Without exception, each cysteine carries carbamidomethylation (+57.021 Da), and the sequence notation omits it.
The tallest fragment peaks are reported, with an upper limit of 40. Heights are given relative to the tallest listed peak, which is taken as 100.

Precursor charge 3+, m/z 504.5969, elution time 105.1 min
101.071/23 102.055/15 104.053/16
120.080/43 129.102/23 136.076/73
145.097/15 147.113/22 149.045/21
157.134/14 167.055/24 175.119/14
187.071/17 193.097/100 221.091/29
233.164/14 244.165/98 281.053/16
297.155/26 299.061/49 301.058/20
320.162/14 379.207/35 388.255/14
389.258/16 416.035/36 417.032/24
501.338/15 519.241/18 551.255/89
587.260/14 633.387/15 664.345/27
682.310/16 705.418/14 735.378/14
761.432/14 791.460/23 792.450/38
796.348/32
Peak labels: 147.11 [y1], 519.24 [y5], 682.31 [y6], 796.35 [y7], 320.16 [b3], 129.10 [y1-H2O], 145.10 [a2], 102.06 [imm E], 120.08 [imm F], 136.08 [imm Y]
Peptide candidates:
1) TAFIALVNYADGEK - strong
Theoretical neutral mass: 1510.7668 Da | Explained intensity: 24% | Neutral mass: 1510.769 Da | Order taken from the database: T1-F3, I4-V7, A10-E13
Probable co-eluting peptide: YGIVGVGEAIGDGFR, charge 3, m/z 503.93; its peaks: 175.12 [y1], 221.09 [b2], 379.21 [y3], 551.26 [y5], 664.35 [y6], 735.38 [y7]

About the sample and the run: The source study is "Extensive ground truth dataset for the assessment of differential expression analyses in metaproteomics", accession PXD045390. Enzyme: trypsin. Note that the data were acquired on Orbitrap Exploris 480 with HCD fragmentation.